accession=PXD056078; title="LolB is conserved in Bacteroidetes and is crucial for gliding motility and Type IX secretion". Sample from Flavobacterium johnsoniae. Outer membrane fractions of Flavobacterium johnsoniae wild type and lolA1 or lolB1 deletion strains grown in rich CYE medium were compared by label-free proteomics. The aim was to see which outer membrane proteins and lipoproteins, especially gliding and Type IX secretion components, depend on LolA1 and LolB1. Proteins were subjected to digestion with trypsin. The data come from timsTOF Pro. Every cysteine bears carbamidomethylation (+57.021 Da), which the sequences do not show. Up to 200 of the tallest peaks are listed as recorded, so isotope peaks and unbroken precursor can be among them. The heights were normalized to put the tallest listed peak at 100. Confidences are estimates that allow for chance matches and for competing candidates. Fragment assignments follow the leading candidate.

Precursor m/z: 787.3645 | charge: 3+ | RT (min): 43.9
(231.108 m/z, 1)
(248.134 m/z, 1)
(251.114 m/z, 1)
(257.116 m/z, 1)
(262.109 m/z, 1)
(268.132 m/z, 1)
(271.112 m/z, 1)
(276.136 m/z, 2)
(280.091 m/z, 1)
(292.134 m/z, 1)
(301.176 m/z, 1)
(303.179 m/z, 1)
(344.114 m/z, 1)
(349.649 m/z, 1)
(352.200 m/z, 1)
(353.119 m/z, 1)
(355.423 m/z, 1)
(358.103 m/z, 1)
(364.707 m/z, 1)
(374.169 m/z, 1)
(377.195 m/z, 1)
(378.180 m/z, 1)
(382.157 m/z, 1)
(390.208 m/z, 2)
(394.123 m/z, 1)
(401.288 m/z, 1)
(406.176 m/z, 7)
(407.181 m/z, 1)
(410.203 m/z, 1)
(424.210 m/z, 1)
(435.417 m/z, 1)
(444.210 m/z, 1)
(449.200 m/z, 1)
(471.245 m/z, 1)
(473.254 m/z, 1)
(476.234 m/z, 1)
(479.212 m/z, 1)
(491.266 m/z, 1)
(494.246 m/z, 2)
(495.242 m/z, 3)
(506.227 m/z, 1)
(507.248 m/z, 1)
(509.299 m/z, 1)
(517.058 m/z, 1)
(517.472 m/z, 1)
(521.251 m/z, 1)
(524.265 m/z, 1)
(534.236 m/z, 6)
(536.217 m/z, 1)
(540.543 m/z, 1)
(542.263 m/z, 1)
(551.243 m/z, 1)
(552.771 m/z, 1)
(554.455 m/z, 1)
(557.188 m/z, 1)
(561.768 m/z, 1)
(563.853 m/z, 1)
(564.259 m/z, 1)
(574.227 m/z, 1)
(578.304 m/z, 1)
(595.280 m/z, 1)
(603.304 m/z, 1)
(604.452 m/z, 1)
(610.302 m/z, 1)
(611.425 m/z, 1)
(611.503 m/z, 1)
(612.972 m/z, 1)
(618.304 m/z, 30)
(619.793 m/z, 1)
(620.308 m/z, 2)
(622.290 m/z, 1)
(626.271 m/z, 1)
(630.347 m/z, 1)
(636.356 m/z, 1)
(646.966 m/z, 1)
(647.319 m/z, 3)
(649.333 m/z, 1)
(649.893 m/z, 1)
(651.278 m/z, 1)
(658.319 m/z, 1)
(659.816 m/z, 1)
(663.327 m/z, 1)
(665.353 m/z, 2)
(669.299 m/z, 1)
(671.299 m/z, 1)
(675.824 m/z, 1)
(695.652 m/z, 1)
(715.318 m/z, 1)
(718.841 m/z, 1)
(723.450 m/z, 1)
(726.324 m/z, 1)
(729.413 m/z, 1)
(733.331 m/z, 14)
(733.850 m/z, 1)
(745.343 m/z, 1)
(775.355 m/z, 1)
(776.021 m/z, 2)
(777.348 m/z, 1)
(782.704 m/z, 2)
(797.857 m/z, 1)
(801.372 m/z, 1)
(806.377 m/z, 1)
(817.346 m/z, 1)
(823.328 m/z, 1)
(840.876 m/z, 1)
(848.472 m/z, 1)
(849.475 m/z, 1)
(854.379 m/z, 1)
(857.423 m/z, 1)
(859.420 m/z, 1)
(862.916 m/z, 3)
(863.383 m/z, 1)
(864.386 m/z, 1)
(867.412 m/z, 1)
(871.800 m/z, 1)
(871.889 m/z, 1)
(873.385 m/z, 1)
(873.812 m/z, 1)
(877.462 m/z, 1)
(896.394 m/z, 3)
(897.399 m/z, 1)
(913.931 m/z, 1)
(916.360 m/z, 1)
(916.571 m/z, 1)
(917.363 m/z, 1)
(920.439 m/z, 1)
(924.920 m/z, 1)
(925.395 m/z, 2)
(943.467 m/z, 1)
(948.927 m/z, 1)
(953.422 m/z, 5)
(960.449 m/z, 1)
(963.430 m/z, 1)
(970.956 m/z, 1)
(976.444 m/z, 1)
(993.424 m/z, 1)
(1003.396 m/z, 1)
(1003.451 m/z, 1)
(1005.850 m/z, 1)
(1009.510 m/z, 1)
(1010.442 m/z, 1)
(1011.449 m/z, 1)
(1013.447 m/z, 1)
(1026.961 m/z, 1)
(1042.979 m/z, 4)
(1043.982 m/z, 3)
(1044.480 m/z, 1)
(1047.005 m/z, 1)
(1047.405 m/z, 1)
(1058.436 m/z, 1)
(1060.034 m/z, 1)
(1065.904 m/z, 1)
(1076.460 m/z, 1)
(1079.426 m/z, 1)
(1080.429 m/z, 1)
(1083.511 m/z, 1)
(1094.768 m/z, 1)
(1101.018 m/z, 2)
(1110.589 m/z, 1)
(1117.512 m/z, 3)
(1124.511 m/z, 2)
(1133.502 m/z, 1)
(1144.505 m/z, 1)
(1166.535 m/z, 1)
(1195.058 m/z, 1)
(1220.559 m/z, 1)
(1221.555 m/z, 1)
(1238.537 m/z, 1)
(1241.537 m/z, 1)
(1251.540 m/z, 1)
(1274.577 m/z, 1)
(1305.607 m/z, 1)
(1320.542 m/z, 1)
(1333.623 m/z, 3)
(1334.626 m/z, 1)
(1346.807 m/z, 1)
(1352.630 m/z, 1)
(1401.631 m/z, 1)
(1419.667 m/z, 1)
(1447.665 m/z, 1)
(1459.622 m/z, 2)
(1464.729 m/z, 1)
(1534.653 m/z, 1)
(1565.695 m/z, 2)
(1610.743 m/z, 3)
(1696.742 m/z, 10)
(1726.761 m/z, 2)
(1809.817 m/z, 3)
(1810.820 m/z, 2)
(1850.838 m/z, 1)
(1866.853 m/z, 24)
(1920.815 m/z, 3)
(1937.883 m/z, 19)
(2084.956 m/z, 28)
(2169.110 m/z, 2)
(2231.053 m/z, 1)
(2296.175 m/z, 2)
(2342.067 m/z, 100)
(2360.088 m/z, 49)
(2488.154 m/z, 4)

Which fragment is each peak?
303.179 -> y3 +AGR; 390.208 -> y4 +S; 521.251 -> y5 +M; 618.304 -> y6 +P; 733.331 -> y7 +D; 896.394 -> y8 +Y; 1010.442 -> y9 +N; 1238.537 -> y11 +DL; 1696.742 -> y15; 1809.817 -> y16 +L; 1866.853 -> y17 +G; 1937.883 -> y18 +A; 2084.956 -> y19 +F; 1042.979 -> y19^2+; 695.652 -> y19^3+; 276.136 -> b2 +QF; 494.246 -> b4 +FA; 561.768 -> b10^2+; 675.824 -> b12^2+ +DL; 871.889 -> b15^2+ +NYD; 715.318 -> y7-H2O; 993.424 -> y9-NH3; 1459.622 -> y13-NH3; 924.920 -> y17-H2O^2+; 960.449 -> y18-H2O^2+; 406.176 -> b3-NH3; 476.234 -> b4-H2O; 534.236 -> b5-NH3; 647.319 -> b6-NH3; 867.412 -> b8-NH3; 552.771 -> b10-H2O^2+; 1333.623 -> b12-NH3; 1447.665 -> b13-NH3; 1610.743 -> b14-NH3; 863.383 -> b15-NH3^2+; 2360.088 -> parent; 444.210 -> int(TDLN); 506.227 -> int(DLNY); 407.181 -> b3-NH3 iso1; 897.399 -> y8 iso1; 1334.626 -> b12-NH3 iso1; 1810.820 -> y16 iso1

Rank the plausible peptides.
QFFAGLYGHTDLNYDPMSAGR, 99%